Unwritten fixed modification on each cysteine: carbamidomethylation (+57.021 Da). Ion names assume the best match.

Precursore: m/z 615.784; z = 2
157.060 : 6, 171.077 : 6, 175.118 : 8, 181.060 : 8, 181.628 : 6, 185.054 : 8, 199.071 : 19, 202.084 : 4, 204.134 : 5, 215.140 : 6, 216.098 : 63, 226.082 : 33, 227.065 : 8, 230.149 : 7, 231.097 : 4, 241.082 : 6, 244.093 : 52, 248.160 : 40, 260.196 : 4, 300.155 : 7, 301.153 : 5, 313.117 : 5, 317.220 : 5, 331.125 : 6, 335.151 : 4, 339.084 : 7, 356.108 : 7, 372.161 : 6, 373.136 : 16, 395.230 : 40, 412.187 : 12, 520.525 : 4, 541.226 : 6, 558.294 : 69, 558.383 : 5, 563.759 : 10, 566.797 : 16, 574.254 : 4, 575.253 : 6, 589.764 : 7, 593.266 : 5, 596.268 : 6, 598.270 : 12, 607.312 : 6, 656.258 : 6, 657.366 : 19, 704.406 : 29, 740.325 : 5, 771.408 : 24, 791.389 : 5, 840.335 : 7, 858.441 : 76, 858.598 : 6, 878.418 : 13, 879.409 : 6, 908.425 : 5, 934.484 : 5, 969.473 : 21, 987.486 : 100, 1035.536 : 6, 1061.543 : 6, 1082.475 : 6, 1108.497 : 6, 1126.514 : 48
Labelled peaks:
| m/z | ion |
|---|---|
| 248.160 | y2 +TK |
| 395.230 | y3 +F |
| 558.294 | y4 +Y |
| 657.366 | y5 +V |
| 771.408 | y6 +N |
| 858.441 | y7 +S |
| 987.486 | y8 +E |
| 244.093 | b2 +NE |
| 373.136 | b3 +E |
| 230.149 | y2-H2O |
| 969.473 | y8-H2O |
| 226.082 | b2-H2O |
| 227.065 | b2-NH3 |
| 356.108 | b3-NH3 |
| 656.258 | b6-NH3 |
| 216.098 | a2 |
| 202.084 | int SN |
| 301.153 | int SNV |
| 313.117 | int ESN-H2O |
| 331.125 | int ESN |
| 412.187 | int YFT |
Plausible peptides:
* NEESNVYFTK (99%)
Formula: C54H79N13O20
Explained intensity: 63%
From protein: Protein DOP1 (DOP1, Q03921)
Protein positions: 378-387
Taxon: Saccharomyces cerevisiae
Specificity: one end was not made by the enzyme
Stretches of unproven order: N1-E2, T9-K10

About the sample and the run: Species of origin: Saccharomyces cerevisiae. Protein cleavage by trypsin. Spectra from Orbitrap Eclipse, fragmentation method HCD.